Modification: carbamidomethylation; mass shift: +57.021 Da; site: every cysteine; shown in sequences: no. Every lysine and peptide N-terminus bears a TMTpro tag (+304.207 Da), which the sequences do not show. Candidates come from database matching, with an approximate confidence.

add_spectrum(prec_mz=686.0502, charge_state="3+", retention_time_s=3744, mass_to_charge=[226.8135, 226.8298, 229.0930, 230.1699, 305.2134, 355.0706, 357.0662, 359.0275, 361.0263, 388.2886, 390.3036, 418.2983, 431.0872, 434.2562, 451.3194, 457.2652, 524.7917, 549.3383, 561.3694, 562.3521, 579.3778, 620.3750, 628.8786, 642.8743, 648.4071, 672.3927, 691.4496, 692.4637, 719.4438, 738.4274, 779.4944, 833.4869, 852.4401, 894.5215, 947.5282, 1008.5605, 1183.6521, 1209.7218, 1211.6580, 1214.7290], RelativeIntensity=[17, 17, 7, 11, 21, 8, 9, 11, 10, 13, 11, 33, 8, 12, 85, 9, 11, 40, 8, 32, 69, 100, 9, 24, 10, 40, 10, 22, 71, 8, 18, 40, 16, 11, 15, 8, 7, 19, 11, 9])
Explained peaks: 451.3194 y1; 579.3778 y2; 692.4637 y3; 779.4944 y4; 894.5215 y5; 1008.5605 y6; 418.2983 b1; 549.3383 b2; 620.3750 b3; 719.4438 b4; 833.4869 b5; 947.5282 b6; 561.3694 y2-H2O; 562.3521 y2-NH3; 390.3036 a1; 691.4496 a4; 229.0930 int(NN); 305.2134 cleaved tag
Assignment: IMAVNNTNDSLQK (confident, 99%)
Mods: only the fixed ones
Calculated monoisotopic mass: 2055.1280 Da
Mass error: +0.4 ppm
Matched intensity: 68%
Backbone bonds with an ion: 12 of 12
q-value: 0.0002
Protein's organism: Bdellovibrio bacteriovorus
Neutral mass: 2055.129 Da
Order not shown by the fragments: none

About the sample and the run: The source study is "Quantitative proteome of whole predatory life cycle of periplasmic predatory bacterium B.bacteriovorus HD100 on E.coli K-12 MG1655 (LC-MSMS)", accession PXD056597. Origin (species): Bdellovibrio bacteriovorus HD100. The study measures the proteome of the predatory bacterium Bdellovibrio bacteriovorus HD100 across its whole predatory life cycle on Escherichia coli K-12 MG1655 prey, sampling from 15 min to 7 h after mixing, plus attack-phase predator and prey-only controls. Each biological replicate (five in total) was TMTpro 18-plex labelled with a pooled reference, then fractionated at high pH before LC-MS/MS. Experimental condition: strain: HD100 and K-12 MG1655; material: cell pellet; genotype: wild type; medium: Ca/HEPES buffer. The proteins were cleaved with trypsin. Spectra from Orbitrap Fusion Lumos.